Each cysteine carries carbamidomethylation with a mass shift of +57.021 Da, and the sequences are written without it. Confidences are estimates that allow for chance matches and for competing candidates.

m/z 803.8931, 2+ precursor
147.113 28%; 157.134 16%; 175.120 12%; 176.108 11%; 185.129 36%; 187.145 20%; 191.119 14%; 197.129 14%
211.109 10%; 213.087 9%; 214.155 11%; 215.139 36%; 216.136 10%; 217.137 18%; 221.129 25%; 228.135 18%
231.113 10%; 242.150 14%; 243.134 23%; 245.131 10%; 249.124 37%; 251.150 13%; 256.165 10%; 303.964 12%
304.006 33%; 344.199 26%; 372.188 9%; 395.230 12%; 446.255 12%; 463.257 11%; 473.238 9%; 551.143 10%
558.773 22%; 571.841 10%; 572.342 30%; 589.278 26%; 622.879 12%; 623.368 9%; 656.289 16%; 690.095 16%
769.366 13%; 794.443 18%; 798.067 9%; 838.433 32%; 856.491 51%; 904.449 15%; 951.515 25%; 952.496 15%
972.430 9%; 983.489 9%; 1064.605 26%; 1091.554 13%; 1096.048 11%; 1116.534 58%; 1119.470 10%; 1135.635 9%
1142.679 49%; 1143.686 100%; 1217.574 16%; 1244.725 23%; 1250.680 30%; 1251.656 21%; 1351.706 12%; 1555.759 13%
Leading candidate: ELFTPDMIEDIQR, probability 0.90
PTMs: none
Molecular formula: C70H111N17O24S
Error: +0.5 ppm
Bond coverage: 5 of 12
Source protein: Caspase-9 (CASP9, E1BNU2)
Peak identities:
- y1, 175.120
- y7, 904.449
- y9, 1116.534
- y9 2+, 558.773
- y10, 1217.574
- b2, 243.134
- b3-H2O, 372.188
- b4-H2O, 473.238
- a2, 215.139

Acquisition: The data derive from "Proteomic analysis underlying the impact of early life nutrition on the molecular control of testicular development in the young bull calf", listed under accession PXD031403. The material is from Bos taurus. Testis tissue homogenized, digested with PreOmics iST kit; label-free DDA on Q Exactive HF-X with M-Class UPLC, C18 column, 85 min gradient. Sample details: material: testes parenchyma. Digestion: trypsin. Peptide fragmentation: HCD.